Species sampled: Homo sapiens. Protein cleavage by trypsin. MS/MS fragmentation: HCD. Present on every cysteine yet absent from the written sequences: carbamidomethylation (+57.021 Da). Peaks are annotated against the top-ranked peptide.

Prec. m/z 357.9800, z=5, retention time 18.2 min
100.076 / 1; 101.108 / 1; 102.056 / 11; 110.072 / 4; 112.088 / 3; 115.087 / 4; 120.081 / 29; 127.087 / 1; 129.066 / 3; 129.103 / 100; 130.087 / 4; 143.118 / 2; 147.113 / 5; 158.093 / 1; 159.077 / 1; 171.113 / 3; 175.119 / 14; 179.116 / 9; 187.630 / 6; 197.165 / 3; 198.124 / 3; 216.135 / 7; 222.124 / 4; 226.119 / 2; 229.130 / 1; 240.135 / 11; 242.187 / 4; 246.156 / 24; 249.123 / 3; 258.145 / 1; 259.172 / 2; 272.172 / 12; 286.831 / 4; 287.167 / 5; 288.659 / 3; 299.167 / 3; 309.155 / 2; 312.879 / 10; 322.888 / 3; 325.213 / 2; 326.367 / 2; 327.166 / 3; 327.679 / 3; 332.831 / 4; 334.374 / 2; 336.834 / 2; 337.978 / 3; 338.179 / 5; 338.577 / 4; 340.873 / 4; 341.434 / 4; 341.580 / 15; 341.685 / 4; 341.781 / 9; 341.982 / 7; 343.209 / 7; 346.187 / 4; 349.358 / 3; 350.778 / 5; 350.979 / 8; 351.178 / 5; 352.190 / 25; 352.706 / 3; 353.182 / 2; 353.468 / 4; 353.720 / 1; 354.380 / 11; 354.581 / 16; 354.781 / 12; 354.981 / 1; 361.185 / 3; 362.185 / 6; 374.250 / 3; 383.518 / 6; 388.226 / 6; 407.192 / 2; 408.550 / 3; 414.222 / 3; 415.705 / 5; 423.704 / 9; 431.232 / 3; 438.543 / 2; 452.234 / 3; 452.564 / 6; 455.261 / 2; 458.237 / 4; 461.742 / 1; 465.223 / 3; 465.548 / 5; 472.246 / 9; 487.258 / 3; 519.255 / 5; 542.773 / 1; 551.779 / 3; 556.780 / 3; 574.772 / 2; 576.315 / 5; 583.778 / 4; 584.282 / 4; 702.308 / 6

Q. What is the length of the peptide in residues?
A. 15 amino acid residues.

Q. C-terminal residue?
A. R (arginine).

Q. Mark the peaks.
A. y1+ +R at 175.119; y2+ +A at 246.156; y3+ +K at 374.250; y3++ at 187.630; y5+ +SD at 576.315; y5++ at 288.659; y6++ +K at 352.706; y7++ +A at 388.226; y8++ +M(ox) at 461.742; y9++ +D at 519.255; y10++ +E at 583.778; y11+++ +F at 438.543; b2+ +EK at 258.145; y1-NH3+ at 158.093; y2-NH3+ at 229.130; y3-NH3++ at 179.116; y9-CH4SO++ at 487.258; y10-CH4SO++ at 551.779; y10-H2O++ at 574.772; b2-H2O+ at 240.135; b3-H2O+ at 327.166; b4-H2O+ at 455.261; b7-H2O++ at 423.704; a1+ at 102.056; precursor-H2O^5 at 354.380; precursor-NH3^5 at 354.581; imm. K at 101.108; imm. R-NH3 at 112.088; imm. F at 120.081; precursor-NH3^5 isotope at 354.781; precursor-NH3^5 2nd isotope at 354.981; y10++ isotope at 584.282

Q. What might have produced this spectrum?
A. EKSKFEDM(ox)AKSDKAR
Match confidence: 0.90
Alternatives: none